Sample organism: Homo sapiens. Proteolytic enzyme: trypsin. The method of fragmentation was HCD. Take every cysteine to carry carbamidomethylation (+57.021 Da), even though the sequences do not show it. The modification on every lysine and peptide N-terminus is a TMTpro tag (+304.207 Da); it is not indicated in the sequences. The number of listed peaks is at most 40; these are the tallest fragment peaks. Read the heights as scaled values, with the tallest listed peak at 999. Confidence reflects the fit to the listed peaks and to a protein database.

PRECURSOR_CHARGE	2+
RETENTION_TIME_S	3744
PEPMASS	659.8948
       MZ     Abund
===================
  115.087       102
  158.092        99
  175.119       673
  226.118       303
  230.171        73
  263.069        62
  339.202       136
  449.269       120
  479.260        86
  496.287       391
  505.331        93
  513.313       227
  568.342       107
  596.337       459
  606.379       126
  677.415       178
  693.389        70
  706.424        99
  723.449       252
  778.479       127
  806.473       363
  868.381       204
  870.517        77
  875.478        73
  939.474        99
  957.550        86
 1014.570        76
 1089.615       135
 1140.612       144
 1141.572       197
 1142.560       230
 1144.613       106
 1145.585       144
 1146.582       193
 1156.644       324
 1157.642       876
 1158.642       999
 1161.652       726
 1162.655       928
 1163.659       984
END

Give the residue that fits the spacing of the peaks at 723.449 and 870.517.
It works out to 147.068, which fits phenylalanine (F) (residue mass 147.068).

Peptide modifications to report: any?
No, none to report.

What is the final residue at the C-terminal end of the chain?
R = arginine.

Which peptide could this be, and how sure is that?
  GSFPLPQLR (very high, 99%)

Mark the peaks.
y1 (175.119); y4 (513.313); y6 (723.449); y7 (870.517); y8 (957.550); b2 (449.269); b3 (596.337); b4 (693.389); b5 (806.473); y1-NH3 (158.092); y4-NH3 (496.287); y6-NH3 (706.424); a3 (568.342); a5 (778.479); internal LPQ (339.202)

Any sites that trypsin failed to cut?
Zero missed sites.

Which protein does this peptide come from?
Protein PRRC2B (PRRC2B, Q5JSZ5), residues 301 to 309.

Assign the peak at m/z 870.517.
The peak at m/z 870.517 is assigned to y7, which represents the last 7 residues (FPLPQLR), charge 1+.

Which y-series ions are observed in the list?
y1, y4, y6, y7 and y8.